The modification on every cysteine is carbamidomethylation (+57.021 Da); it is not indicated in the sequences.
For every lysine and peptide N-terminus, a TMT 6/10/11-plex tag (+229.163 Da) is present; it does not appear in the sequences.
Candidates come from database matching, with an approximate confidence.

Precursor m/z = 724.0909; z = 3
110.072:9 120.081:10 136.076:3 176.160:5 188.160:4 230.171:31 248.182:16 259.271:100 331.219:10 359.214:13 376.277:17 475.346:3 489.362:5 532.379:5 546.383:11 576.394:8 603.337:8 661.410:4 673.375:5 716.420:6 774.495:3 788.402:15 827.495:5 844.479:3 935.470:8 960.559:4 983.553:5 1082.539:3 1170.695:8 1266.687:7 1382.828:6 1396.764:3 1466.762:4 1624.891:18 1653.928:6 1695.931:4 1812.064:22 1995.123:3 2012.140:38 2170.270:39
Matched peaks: F immonium = 120.081; tag ion = 230.171; a1 = 331.219; b1 = 359.214; y1 = 376.277; y2 = 475.346; y3 = 546.383; b3 = 603.337; y4 = 661.410; b4 = 716.420; y5 = 774.495; b5 = 844.479; y7 = 960.559; b6-17 = 983.553; y9 = 1170.695; b12 = 1624.891; b13 = 1695.931; y14 = 1812.064; precursor = 2170.270
Candidates, best first:
1) EPFLQRPLGELDAVK (prob. 99%)
Elemental formula: C94[13C]8H166N22[15N]2O27
Monoisotopic mass: 2169.2563 Da
Bond coverage: 11 of 14
Taxon: Bacillus subtilis
Order not fixed by the main ion series: P2-F3, P7-L8, G9-E10

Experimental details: Species: Bacillus subtilis PY79. Experimental condition: strain: PY79; material: mature spores; extract: high pH reversed-phase peptide fraction; fraction: 5. Peptides were produced with trypsin as the protease. What were the spectra measured on? Orbitrap Fusion.